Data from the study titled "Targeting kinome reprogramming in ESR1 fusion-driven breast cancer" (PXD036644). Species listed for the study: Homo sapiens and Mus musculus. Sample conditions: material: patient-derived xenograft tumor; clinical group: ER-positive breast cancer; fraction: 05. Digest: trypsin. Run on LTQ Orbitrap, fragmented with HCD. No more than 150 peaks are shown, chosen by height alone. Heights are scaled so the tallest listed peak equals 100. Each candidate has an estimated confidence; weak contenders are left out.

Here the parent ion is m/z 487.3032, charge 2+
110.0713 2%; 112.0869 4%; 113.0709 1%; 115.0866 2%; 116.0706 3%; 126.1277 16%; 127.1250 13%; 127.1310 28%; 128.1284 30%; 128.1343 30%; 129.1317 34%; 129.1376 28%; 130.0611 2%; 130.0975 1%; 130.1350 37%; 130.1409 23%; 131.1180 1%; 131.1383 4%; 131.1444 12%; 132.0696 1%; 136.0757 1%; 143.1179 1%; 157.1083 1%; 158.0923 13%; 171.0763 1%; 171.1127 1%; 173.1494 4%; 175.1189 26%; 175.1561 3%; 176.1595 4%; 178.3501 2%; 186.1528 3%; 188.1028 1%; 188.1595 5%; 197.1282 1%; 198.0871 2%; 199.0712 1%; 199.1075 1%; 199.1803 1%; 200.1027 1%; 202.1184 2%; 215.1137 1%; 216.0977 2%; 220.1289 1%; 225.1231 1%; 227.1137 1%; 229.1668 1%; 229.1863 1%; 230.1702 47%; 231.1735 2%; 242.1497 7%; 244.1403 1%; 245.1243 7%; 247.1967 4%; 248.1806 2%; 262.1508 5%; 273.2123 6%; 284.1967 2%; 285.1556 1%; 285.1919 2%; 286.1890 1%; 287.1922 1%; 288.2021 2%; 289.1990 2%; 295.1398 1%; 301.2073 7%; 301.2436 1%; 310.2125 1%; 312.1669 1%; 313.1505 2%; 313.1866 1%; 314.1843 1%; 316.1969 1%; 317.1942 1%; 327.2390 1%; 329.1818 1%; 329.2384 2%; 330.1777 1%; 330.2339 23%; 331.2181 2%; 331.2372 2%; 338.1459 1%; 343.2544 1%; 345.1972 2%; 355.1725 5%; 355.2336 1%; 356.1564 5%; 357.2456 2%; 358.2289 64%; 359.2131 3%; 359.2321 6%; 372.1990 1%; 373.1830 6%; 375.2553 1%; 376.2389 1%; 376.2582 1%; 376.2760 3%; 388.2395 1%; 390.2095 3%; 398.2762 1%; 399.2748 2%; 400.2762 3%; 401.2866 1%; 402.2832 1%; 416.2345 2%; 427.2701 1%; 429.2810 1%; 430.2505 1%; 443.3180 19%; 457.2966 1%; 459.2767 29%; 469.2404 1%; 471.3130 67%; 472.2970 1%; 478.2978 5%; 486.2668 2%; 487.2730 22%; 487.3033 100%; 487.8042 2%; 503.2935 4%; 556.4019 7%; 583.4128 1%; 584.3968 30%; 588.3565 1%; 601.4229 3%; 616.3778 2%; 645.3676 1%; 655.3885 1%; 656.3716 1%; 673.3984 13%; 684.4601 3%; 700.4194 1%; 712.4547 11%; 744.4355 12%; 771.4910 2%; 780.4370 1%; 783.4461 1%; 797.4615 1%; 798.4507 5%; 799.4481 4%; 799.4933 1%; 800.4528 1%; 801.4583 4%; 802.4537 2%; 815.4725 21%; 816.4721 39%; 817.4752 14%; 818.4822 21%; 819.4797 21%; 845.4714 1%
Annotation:
175.1189 → y1 +R
262.1508 → y2 +S
390.2095 → y3 +Q
503.2935 → y4 +L
616.3778 → y5 +L
673.3984 → y6 +G
301.2073 → b1 +(tmt)-A
358.2289 → b2 +G
471.3130 → b3 +L
584.3968 → b4 +L
712.4547 → b5 +Q
799.4933 → b6 +S
157.1083 → y1-H2O
158.0923 → y1-NH3
244.1403 → y2-H2O
245.1243 → y2-NH3
372.1990 → y3-H2O
373.1830 → y3-NH3
655.3885 → y6-H2O
656.3716 → y6-NH3
273.2123 → a1
330.2339 → a2
443.3180 → a3
556.4019 → a4
684.4601 → a5
771.4910 → a6
478.2978 → p-H2O++
487.3033 → p++
143.1179 → GL-CO internal
171.1127 → GL internal
188.1028 → QS-CO internal
198.0871 → QS-H2O internal
216.0977 → QS internal
242.1497 → LQ internal
284.1967 → GLL internal
329.1818 → LQS internal
355.2336 → LLQ internal
112.0869 → imm. R-NH3
230.1702 → intact tag
126.1277 → reporter
127.1250 → reporter
127.1310 → reporter
128.1284 → reporter
128.1343 → reporter
129.1317 → reporter
129.1376 → reporter
130.1350 → reporter
130.1409 → reporter
131.1383 → reporter
131.1444 → reporter
231.1735 → intact tag isotope
331.2372 → a2 isotope
359.2321 → b2 isotope
487.8042 → p++ isotope
Putative IDs: {"(tmt)-AGLLQSR": 0.65, "(tmt)-AGLIQSR": 0.35}
Leucine and isoleucine cannot be told apart here.